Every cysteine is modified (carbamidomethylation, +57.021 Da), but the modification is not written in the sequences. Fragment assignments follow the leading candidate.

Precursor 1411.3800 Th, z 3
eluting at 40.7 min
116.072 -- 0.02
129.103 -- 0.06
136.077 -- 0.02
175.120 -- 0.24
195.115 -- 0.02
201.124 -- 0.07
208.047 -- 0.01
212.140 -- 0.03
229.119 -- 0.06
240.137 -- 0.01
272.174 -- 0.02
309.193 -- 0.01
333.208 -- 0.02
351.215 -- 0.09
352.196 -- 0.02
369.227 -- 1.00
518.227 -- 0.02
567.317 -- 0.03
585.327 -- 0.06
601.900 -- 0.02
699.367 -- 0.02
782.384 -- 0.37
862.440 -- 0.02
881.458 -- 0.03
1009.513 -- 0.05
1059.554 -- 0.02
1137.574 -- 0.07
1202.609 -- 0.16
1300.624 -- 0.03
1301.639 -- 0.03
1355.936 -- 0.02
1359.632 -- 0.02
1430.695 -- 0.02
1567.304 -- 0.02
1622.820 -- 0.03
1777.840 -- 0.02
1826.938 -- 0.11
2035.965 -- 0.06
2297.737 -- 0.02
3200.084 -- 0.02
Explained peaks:
175.120  y1 +R
272.174  y2 +P
369.227  y3 +P
782.384  y7
881.458  y8 +V
1009.513  y9 +Q
1137.574  y10 +Q
1202.609  y20++
351.215  y3-H2O
352.196  a3
195.115  int. PP
201.124  int. DL-CO
229.119  int. DL
136.077  imm. Y
Top hit: IEHFMFGEPRKLLTKDLVKENYLEYQQVPNSDPPR as its M+1 isotope
Match probability: 0.60
Competing matches: IEHFMFGEPRKLLTKDLVKEN[Deamidated]YLEYQQVPNSDPPR - 0.30
The extra dalton could be deamidation or an isotope peak.
From protein: Melanoma-associated antigen B10 (MAGEB10, Q96LZ2)

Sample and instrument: Derived from Homo sapiens. Which fragmentation method? HCD.